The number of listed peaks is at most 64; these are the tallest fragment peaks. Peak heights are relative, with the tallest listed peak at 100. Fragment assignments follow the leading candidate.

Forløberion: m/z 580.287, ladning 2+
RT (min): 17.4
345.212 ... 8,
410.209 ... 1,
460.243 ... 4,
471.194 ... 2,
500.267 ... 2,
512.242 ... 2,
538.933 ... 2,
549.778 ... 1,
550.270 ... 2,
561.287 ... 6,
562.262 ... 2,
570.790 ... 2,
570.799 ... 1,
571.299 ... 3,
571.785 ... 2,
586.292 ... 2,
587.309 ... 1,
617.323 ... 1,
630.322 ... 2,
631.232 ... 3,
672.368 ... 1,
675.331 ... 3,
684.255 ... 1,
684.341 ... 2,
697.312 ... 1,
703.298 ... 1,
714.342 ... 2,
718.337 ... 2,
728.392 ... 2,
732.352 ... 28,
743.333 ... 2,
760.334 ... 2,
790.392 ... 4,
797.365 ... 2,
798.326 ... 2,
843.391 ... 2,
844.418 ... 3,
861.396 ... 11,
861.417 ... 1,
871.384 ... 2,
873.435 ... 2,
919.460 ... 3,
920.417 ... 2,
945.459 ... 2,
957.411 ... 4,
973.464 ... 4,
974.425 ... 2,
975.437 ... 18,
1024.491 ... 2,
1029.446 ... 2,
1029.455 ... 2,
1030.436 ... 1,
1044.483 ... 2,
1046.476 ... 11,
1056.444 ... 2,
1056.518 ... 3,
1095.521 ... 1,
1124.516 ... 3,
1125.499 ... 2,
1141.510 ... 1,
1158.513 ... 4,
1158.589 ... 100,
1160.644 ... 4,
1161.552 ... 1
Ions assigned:
345.212,y3
460.243,y4
561.287,y5
675.331,y6
714.342,y7-H2O
732.352,y7
798.326,b8-NH3
843.391,y8-H2O
861.396,y8
975.437,y9
1029.446,y10-NH3
1046.476,y10
Likeliest peptide: LANEGNTDPTK
Est. probability: 99%
Other candidates: -
Molecular formula: C47H78N14O20 | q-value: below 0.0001 | Species: Chryseobacterium nematophagum | Order not fixed by the main ion series: P9-K11

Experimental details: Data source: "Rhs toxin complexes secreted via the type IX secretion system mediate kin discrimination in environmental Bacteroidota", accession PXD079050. Species of origin: Chryseobacterium nematophagum. Proteolysis: trypsin. The instrument was timsTOF HT.